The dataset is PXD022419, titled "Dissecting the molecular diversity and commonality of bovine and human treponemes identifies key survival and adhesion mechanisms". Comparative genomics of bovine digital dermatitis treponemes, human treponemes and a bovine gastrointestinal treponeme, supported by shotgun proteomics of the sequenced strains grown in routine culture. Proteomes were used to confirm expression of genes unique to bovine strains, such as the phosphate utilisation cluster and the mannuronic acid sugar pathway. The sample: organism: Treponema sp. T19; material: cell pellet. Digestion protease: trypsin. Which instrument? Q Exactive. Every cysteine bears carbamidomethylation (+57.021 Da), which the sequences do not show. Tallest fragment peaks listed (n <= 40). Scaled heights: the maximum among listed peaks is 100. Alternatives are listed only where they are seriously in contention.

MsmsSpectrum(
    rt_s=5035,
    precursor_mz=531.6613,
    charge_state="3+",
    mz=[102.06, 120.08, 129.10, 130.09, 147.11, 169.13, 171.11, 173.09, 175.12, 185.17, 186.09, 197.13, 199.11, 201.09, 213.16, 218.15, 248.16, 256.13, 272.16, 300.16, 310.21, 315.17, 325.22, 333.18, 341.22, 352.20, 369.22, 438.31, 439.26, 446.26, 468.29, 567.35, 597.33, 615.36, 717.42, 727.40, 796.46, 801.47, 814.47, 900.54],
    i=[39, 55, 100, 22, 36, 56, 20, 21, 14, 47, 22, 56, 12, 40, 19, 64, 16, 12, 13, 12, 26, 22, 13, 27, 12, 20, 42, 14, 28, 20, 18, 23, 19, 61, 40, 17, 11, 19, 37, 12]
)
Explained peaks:
* 147.11 = y1
* 218.15 = y2
* 333.18 = y3
* 446.26 = y4
* 717.42 = y7
* 814.47 = y8
* 213.16 = b2
* 438.31 = b4
* 129.10 = y1-H2O
* 130.09 = y1-NH3
* 315.17 = y3-H2O
* 796.46 = y8-H2O
* 185.17 = a2
* 256.13 = internal-PTG
* 272.16 = internal-TGL
* 300.16 = internal-LDA
* 310.21 = internal-PVL
* 325.22 = internal-VKP
* 439.26 = internal-PVLE
* 597.33 = internal-PTGLLD
* 102.06 = immonium E
Best candidate: IVKPVLEPTGLLDAK, secure, 99%
Mods: none
Calculated monoisotopic mass: 1591.9549 Da
Intensity explained: 54%
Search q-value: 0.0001
Observed mass: 1591.962 Da
Stretches of unproven order: I1-V2, K3-P4, V5-E7, T9-L11